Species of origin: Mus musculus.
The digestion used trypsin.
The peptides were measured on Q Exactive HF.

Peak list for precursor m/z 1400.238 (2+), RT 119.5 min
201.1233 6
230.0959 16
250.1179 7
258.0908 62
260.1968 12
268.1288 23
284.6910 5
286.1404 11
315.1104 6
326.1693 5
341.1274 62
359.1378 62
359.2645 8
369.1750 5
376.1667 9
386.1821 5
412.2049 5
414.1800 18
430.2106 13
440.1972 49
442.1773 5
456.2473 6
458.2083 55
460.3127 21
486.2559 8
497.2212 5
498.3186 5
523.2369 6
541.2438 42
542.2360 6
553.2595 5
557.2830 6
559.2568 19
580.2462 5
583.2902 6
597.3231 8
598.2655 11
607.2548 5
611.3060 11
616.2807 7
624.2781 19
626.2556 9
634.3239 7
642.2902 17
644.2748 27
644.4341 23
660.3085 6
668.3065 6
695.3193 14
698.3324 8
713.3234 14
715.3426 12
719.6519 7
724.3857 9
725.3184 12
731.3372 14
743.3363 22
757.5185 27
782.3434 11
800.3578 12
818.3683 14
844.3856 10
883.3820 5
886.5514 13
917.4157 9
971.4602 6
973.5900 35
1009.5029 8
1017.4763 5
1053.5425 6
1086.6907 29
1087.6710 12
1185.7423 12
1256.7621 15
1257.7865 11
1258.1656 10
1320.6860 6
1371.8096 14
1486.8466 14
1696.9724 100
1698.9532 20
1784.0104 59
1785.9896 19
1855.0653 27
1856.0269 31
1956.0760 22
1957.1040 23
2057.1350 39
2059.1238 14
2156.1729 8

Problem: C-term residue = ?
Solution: Lysine [K].

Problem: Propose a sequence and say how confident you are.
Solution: GEVPC[Carbamidomethyl]TVTTASPLDDAVLSELK[Propionyl]TVLK, 90%

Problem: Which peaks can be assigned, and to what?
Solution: y2 (260.1968), b3-H2O (268.1288), b3 (286.1404), internal EVP (326.1693), internal PC[Carbamidomethyl]T-H2O (341.1274), internal PC[Carbamidomethyl]T (359.1378), y3 (359.2645), internal VPC[Carbamidomethyl]T (458.2083), y4 (460.3127), internal PC[Carbamidomethyl]TVT (559.2568), internal PLDDAV (611.3060), b6-H2O (626.2556), b6 (644.2748), y5 (644.4341), a7 (715.3426), b7-H2O (725.3184), b7 (743.3363), y6 (757.5185), b8 (844.3856), y7 (886.5514), y8 (973.5900), y9 (1086.6907), y10 (1185.7423), y11 (1256.7621), y12 (1371.8096), y13 (1486.8466), y15 (1696.9724), y16 (1784.0104), y17 (1855.0653), y18 (1956.0760), y19 (2057.1350), y20 (2156.1729)